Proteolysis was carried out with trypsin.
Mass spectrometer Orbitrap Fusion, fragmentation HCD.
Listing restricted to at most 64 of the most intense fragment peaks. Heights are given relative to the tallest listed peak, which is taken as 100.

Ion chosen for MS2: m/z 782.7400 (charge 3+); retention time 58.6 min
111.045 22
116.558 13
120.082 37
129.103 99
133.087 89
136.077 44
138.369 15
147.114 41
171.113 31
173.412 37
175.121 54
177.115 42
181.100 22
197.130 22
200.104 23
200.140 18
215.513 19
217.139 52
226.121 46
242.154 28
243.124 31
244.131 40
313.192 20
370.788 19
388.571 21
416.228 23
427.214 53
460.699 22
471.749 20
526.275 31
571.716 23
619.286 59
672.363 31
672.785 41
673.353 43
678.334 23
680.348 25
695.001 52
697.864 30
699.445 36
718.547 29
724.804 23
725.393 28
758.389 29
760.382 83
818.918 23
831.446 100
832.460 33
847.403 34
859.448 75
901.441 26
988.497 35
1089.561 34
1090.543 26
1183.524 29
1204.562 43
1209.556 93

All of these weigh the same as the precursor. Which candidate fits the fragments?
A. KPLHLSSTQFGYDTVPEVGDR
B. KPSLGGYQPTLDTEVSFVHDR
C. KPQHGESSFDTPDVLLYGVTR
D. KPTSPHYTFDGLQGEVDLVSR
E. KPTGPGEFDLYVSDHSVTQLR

B = KPSLGGYQPTLDTEVSFVHDR.

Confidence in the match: 0.99
Identified fragments:
831.446,b8
760.382,y6
859.448,y7
175.121,y1
427.214,y3
136.077,imm Y
673.353,y5
1204.562,y10
120.082,imm F
988.497,y8
1089.561,y9
526.275,y4
758.389,y13(2+)
242.154,b5(2+)
416.228,b8(2+)
313.192,b3